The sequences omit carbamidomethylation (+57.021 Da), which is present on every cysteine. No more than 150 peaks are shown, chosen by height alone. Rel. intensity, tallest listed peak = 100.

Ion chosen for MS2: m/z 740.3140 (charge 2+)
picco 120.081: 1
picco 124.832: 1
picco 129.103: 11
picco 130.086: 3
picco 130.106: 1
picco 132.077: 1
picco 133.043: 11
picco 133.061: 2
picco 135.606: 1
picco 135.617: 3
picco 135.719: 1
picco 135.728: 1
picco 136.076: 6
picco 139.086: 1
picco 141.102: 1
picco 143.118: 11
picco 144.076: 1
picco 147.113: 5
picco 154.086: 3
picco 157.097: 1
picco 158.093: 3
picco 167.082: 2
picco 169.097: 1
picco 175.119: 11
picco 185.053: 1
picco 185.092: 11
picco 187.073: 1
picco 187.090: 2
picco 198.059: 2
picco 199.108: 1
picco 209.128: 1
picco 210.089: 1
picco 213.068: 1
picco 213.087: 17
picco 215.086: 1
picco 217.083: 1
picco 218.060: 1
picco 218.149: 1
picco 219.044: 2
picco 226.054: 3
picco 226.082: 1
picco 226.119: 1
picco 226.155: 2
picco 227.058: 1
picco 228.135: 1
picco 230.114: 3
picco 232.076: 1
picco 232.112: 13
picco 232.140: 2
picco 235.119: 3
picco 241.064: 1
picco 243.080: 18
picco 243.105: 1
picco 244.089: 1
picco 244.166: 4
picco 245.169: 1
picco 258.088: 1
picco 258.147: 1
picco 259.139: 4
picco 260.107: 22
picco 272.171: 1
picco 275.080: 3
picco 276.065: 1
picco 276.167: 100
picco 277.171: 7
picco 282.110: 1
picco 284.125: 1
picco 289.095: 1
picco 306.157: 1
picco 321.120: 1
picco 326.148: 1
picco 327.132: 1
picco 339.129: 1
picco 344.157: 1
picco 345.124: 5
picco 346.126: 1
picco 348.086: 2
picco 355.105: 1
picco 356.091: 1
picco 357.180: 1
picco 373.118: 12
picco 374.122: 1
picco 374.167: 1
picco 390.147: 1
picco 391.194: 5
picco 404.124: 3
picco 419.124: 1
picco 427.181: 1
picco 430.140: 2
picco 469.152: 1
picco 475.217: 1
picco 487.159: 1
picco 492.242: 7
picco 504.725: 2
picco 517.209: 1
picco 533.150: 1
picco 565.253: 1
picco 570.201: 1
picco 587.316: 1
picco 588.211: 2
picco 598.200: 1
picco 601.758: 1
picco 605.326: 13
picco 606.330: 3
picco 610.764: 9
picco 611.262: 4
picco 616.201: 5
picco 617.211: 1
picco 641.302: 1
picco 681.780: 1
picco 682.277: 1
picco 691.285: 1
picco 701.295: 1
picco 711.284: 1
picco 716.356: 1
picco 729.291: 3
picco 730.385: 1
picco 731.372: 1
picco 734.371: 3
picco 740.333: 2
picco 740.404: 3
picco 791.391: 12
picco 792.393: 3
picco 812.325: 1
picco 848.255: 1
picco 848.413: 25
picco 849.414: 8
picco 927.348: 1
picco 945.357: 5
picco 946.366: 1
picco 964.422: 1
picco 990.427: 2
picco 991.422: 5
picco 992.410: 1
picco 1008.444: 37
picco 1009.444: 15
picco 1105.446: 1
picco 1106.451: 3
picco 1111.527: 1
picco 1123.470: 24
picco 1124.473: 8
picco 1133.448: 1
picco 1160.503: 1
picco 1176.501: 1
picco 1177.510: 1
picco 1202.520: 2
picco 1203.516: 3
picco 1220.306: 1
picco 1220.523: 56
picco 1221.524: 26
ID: VCPDCGGELTDTR
Posterior probability: 99%
Modified residues: only the fixed ones
Elemental formula: C57H94N18O24S2
Observed mass: 1478.613 Da
Annotation: immonium C(cam) 133.04, y1-NH3 158.09, y1 175.12, PD-CO internal 185.09, GE internal 187.07, PD internal 213.09, TD internal 217.08, CG internal 218.06, a2 232.11, y2-NH3 259.14, b2 260.11, CGG internal 275.08, DC internal 276.07, y2 276.17, y2 isotope 277.17, GGEL internal 357.18, CPD internal 373.12, CPD internal isotope 374.12, y3-NH3 374.17, y3 391.19, CGGE internal 404.12, PDCG internal 430.14, y4-NH3 475.22, PDCGG internal 487.16, y4 492.24, y9^2 504.73, CPDC internal 533.15, y5-H2O 587.32, y11-H2O^2 601.76, y5 605.33, y5 isotope 606.33, y11^2 610.76, y11^2 isotope 611.26, PDCGGE internal 616.20, y12-H2O^2 681.78, y12-H2O^2 isotope 682.28, y6-H2O 716.36, y6 734.37, y7 791.39, y7 isotope 792.39, y8 848.41, y8 isotope 849.41, y9-H2O 990.43, y9-NH3 991.42, y9 1008.44, y9 isotope 1009.44, y10-NH3 1106.45, y10 1123.47, y10 isotope 1124.47, y11-H2O 1202.52, y11-H2O isotope 1203.52, y11 1220.52, y11 isotope 1221.52

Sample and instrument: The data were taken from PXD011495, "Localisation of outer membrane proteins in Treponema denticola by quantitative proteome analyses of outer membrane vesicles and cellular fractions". The sample derives from Treponema denticola ATCC 35405. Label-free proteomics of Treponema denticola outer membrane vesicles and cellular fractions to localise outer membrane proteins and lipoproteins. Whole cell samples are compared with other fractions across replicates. Sample conditions: strain: ATCC 35405. Cleavage enzyme: trypsin. The spectra come from Q Exactive, and fragmentation was by HCD.